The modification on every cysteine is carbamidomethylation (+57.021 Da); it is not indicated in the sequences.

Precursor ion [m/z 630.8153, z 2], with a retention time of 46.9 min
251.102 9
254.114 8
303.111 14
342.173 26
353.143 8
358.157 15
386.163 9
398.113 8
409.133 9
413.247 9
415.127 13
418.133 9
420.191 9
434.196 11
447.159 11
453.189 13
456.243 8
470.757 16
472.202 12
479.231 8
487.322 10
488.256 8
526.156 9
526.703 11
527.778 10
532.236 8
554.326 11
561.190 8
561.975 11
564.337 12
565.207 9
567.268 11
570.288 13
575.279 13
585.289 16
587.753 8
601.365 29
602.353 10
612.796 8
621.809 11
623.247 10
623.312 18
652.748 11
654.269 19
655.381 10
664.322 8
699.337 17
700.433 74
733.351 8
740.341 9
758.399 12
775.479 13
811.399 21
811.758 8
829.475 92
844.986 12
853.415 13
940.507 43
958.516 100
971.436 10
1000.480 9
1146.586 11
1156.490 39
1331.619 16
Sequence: NGMEEVNLNIK
Confidence in the match: very high
Next best: none close
Formula: C52H89N15O19S
Calculated mass: 1259.6180 Da
Precursor mass error: -1.5 ppm
Explained intensity: 47%
Cleavages seen: 6 of 10
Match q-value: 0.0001
Fragment assignments:
b3 303.111
NLN internal 342.173
EEV internal 358.157
b4-NH3 415.127
EVNL internal 456.243
y8-H2O(2+) 470.757
EEVN internal 472.202
y4 487.322
b5 561.190
y5 601.365
p-H2O(2+) 621.809
y6 700.433
y7 829.475
y8-H2O 940.507
y8 958.516
y10 1146.586

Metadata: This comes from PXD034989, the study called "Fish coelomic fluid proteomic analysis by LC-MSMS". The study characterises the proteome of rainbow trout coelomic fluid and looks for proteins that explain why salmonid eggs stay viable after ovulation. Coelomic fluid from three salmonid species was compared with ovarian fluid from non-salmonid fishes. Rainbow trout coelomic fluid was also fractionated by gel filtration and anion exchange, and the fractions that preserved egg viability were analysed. The protease here was trypsin. For these measurements the instrument was timsTOF Pro.